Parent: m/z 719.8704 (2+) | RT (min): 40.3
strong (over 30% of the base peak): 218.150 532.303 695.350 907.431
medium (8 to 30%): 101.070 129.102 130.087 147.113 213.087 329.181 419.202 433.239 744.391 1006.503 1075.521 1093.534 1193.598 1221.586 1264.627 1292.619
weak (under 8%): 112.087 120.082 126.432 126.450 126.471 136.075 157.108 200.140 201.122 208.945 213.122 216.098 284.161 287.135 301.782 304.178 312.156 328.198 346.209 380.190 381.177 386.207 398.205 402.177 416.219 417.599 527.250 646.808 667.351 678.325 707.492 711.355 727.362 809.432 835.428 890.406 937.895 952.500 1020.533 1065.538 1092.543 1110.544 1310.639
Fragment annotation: y1 147.113 | y2 218.150 | y3 346.209 | y4 433.239 | y5 532.303 | y7 744.391 | y9 1020.533 | b2 304.178 | b3 419.202 | b5 695.350 | b7 907.431 | b8 1006.503 | b9 1093.534 | b10 1221.586 | b11 1292.619 | b11 2+ 646.808 | y1-H2O 129.102 | y1-NH3 130.087 | y2-H2O 200.140 | y2-NH3 201.122 | y3-H2O 328.198 | y3-NH3 329.181 | y4-NH3 416.219 | y7-NH3 727.362 | y11-H2O 1264.627 | b3-NH3 402.177 | b5-NH3 678.325 | b7-NH3 890.406 | b9-H2O 1075.521 | a5 667.351 | a9 1065.538 | a10 1193.598 | prec-NH3 2+ 711.355 | internal-PD 213.087 | internal-SQ 216.098 | internal-SQA 287.135 | internal-PDV 312.156 | Q immonium 101.070 | R-NH3 immonium 112.087 | F immonium 120.082 | Y immonium 136.075
Putative peptide: RFDIYPDVSQAK (almost certain)
Modified residues: none; Calculated monoisotopic mass: 1437.7252 Da; Mass error: +0.7 ppm; Matched intensity: 92%; Observed mass: 1437.726 Da; Residues the ladder does not order: R1-F2, I4-Y5, P6-D7

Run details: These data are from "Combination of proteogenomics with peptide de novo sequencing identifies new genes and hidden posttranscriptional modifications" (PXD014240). The sample comes from Sordaria macrospora. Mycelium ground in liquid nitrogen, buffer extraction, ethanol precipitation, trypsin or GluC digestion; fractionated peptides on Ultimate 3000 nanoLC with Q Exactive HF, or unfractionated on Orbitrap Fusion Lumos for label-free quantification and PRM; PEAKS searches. Experimental condition: strain: R19027 (wild type); genotype: wild type; genome: PRJNA391581; material: mycelium; time: 7 days; medium: BMM liquid medium; method: trypsin digestion, pH 8. Proteolysis: trypsin.